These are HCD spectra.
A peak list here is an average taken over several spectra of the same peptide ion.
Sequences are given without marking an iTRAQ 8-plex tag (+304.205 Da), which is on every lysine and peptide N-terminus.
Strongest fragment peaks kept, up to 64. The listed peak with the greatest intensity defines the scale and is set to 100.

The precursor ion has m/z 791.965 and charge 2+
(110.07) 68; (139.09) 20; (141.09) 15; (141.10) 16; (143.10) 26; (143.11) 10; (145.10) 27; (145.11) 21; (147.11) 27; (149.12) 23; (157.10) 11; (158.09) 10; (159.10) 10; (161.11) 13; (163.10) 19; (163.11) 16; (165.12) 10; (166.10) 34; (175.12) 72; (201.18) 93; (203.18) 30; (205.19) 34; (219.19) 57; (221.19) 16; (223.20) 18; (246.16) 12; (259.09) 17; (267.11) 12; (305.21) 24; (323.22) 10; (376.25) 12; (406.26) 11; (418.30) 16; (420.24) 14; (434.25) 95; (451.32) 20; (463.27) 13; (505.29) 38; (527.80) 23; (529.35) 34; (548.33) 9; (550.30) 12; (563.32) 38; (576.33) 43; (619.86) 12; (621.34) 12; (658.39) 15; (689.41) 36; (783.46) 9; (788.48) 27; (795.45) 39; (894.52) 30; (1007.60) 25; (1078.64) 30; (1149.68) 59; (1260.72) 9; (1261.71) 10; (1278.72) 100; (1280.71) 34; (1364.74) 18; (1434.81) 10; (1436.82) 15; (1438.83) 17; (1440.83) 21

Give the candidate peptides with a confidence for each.
  EAALVHEALVAR 99%

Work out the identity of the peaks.
110.07 -> imm(H) | 158.09 -> y1-NH3 | 175.12 -> y1 | 246.16 -> y2 | 267.11 -> internal HE | 305.21 -> tag ion | 406.26 -> a1 | 434.25 -> b1 | 463.27 -> b6++ | 505.29 -> b2 | 527.80 -> b7++ | 529.35 -> y5 | 548.33 -> a3 | 563.32 -> b8++ | 576.33 -> b3 | 619.86 -> b9++ | 658.39 -> y6 | 689.41 -> b4 | 783.46 -> precursor-NH3++ | 788.48 -> b5 | 795.45 -> y7 | 894.52 -> y8 | 1007.60 -> y9 | 1078.64 -> y10 | 1149.68 -> y11

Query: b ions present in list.
b1, b2, b3, b4, b5, b6, b7, b8 and b9.